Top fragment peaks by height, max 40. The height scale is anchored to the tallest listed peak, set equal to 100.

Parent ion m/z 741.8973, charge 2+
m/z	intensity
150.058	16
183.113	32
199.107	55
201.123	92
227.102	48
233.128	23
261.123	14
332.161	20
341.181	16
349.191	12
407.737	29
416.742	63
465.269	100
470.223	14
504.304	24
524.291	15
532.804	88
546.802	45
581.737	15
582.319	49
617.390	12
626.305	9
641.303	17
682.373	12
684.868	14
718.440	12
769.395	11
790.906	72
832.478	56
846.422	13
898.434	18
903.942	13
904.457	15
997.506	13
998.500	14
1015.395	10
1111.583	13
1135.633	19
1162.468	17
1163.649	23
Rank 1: RLPHLTNPYAVAM
Posterior probability: 0.99
Modifications: none | Formula: C67H107N19O17S | Explained intensity: 37% | Observed mass: 1481.780 Da | Residues whose order the peaks leave open: R1-H4, V11-A12
Peak identities: 150.06 y1 | 504.30 b4 | 617.39 b5 | 718.44 b6 | 832.48 b7 | 416.74 b7++ | 465.27 b8++ | 546.80 b9++ | 582.32 b10++ | 407.74 b7-H2O++ | 332.16 PYA internal

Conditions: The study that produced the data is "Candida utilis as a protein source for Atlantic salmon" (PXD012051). The sample was sourced from Salmo salar. The sample: material: blood plasma. The proteins had been digested by trypsin. What were the spectra measured on? Q Exactive.